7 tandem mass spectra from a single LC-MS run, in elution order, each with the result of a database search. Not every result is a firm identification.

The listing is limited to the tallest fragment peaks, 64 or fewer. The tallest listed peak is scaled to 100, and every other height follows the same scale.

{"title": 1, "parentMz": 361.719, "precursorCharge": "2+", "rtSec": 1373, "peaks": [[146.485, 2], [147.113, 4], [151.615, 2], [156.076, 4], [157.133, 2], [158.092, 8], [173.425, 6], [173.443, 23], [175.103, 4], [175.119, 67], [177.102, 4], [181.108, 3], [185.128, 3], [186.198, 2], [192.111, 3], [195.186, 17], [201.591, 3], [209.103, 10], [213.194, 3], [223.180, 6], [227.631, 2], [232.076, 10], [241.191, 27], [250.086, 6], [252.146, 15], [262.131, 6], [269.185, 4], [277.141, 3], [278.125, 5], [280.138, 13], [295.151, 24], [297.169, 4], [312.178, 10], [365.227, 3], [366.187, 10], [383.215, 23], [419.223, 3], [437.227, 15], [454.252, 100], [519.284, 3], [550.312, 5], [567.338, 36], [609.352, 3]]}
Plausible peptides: unidentified

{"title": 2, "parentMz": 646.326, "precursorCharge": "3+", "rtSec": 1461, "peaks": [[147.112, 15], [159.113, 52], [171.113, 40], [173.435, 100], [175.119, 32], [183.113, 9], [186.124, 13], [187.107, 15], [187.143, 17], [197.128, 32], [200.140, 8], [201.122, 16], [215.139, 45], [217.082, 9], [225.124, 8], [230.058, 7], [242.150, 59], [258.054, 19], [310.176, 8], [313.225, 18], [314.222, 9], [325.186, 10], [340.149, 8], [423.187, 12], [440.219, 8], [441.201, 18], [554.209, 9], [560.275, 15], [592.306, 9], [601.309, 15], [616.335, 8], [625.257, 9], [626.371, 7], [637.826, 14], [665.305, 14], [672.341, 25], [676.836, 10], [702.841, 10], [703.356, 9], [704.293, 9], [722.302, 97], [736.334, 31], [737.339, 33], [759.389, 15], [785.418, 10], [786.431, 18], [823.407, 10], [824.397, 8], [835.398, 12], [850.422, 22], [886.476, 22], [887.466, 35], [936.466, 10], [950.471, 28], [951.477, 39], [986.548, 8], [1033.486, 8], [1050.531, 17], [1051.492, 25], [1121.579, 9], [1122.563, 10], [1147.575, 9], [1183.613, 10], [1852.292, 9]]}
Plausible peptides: no confident match

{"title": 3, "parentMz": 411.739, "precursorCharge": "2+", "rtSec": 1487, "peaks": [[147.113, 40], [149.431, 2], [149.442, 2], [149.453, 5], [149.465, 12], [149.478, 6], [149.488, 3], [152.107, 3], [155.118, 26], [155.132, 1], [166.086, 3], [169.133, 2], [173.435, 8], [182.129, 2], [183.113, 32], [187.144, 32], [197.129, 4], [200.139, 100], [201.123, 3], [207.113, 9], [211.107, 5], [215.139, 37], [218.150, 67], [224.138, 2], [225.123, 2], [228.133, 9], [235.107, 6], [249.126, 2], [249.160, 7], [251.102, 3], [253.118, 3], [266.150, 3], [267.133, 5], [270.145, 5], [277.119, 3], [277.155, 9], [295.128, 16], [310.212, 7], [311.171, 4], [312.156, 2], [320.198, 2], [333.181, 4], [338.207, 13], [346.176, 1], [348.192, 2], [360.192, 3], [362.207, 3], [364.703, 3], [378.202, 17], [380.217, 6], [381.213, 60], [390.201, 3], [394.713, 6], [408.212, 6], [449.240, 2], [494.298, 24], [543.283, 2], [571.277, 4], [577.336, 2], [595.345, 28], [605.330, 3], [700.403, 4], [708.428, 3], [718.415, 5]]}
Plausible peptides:
  NLTLYAK (98%)
PTMs: none
Annotated peaks: {"y1": 147.113, "int(LT-CO)": 187.144, "int(LT-H2O)": 197.129, "a2": 200.139, "y2-NH3": 201.123, "int(YA-CO)": 207.113, "b2-NH3": 211.107, "int(LT)": 215.139, "y2": 218.150, "b2": 228.133, "int(YA)": 235.107, "int(LY-CO)": 249.160, "int(LY)": 277.155, "b3-H2O": 311.171, "b3-NH3": 312.156, "int(LYA)": 348.192, "int(TLY-H2O)": 360.192, "int(TLY)": 378.202, "y3": 381.213, "int(TLYA)": 449.240, "y4": 494.298, "y5-H2O": 577.336, "y5": 595.345, "b5": 605.330, "y6": 708.428}

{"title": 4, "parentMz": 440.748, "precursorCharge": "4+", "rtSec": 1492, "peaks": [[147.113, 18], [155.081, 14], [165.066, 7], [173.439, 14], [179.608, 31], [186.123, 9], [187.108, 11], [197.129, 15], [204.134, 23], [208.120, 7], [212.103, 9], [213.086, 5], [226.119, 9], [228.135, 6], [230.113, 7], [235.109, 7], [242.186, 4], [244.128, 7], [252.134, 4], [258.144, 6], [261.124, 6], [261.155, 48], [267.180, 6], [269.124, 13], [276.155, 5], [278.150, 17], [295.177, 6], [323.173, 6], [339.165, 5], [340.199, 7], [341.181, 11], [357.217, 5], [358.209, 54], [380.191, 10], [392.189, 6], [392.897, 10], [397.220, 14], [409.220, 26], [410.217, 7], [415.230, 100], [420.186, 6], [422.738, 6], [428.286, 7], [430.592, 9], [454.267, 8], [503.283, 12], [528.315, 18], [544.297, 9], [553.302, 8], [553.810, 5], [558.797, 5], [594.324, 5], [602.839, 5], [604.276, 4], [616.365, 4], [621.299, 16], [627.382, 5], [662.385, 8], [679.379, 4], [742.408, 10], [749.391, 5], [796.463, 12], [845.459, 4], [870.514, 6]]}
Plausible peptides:
  AKTGGLIVIATNEDVMK (70%)
  other (30%)
Annotated peaks: {"y1": 147.113, "b4(2+)": 179.608, "b5(2+)": 208.120, "int(GGL)": 228.135, "y2-NH3": 261.124, "y2": 278.150, "b4-H2O": 340.199, "b4-NH3": 341.181, "b4": 358.209, "b5-H2O": 397.220, "b5": 415.230, "b6": 528.315}

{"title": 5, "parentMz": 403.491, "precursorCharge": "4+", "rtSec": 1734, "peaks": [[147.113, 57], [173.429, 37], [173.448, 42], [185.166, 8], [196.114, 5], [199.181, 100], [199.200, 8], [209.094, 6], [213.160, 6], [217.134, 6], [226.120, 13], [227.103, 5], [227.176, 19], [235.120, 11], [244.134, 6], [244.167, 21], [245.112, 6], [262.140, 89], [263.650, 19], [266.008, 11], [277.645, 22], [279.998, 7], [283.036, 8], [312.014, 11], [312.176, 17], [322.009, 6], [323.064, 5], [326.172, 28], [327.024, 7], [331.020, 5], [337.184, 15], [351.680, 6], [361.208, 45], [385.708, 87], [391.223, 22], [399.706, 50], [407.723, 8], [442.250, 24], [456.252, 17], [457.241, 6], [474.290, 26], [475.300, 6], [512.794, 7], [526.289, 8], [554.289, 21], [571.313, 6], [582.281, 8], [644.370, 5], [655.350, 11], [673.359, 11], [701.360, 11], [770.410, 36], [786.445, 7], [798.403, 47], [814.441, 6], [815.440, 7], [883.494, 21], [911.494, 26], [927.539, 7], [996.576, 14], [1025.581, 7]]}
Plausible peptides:
  LIPHRYPFLLVDK (95%)
PTMs: none
Annotated peaks: {"y1": 147.113, "a2": 199.181, "b2": 227.176, "y2-NH3": 245.112, "y2": 262.140, "y3": 361.208, "int(PHR)": 391.223, "y4": 474.290, "b8(2+)": 512.794, "y10(2+)": 644.370, "int(PHRYPF)": 798.403}

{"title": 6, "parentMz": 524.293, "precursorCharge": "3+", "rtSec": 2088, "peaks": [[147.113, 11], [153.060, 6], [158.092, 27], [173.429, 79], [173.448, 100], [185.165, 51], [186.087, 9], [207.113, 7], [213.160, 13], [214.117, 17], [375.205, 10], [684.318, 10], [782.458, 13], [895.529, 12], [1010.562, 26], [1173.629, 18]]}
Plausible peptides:
  IVNAYDLFNKFVK (99%)
PTMs: none
Annotated peaks: {"y1": 147.113, "a2": 185.165, "b2": 213.160, "int(LFN)": 375.205, "y6": 782.458, "y7": 895.529, "y8": 1010.562, "y9": 1173.629}

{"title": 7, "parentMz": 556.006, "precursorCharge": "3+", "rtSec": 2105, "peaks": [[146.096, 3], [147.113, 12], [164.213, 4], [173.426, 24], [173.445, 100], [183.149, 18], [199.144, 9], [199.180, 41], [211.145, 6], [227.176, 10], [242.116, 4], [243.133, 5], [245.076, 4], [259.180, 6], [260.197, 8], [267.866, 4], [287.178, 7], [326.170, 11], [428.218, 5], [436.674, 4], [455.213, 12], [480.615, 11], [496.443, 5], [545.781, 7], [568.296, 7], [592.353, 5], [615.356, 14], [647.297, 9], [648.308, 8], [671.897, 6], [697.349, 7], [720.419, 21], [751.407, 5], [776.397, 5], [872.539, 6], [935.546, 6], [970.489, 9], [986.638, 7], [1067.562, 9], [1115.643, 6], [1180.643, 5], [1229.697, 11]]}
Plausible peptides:
  IIPLDELEKIEIIK (90%)
PTMs: none
Annotated peaks: {"y1": 147.113, "a2": 199.180, "b2": 227.176, "y2": 260.197, "int(PLD)": 326.170, "int(PLDE)": 455.213, "y12(3+)": 480.615, "int(PLDEL)": 568.296, "y10(2+)": 615.356, "y11(2+)": 671.897, "y12(2+)": 720.419, "y7": 872.539, "y10": 1229.697}

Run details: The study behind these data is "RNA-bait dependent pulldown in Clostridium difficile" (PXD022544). In terms of species, the sample is from Clostridioides difficile 630. RNA-binding proteins of Clostridium difficile strain 630 were captured from cell lysate with biotinylated bait RNAs on streptavidin beads and identified by mass spectrometry. Bait RNAs coupled to adaptor-biotin streptavidin Dynabeads M-270; lysate applied, washed, eluted with LDS sample buffer; LC-MS/MS on Orbitrap Fusion. Experimental condition: strain: 630; material: cell lysate; extract: RNA-bait pull-down eluate (streptavidin beads). Peptides were produced with trypsin as the protease. These are HCD spectra acquired on Orbitrap Fusion.